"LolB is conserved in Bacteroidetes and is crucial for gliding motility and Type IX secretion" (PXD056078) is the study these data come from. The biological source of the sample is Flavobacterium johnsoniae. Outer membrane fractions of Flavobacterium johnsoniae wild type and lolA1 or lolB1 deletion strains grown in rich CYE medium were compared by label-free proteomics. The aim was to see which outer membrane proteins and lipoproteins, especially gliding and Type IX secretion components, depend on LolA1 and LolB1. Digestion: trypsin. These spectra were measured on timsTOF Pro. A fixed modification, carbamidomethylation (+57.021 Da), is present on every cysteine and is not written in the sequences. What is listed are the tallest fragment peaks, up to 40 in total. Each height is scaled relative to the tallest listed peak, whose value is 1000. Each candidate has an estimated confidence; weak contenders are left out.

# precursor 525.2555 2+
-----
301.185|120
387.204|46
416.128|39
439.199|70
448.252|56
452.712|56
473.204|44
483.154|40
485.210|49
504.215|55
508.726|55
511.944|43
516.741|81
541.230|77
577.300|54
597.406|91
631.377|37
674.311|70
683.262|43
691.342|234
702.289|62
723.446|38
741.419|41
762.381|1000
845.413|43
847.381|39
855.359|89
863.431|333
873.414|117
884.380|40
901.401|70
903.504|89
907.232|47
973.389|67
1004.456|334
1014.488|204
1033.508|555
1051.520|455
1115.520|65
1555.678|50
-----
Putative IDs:
* WTANEFGPK: 99%
Calculated monoisotopic mass: 1048.4978 Da | Error: -1.3 ppm | Matched intensity: 39% | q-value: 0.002 | Precursor neutral mass: 1048.496 Da
Annotated peaks: 301.185 = y3 | 448.252 = y4 | 577.300 = y5 | 691.342 = y6 | 762.381 = y7 | 863.431 = y8 | 674.311 = y6-17 | 845.413 = y8-18 | 516.741 = parent-17^2+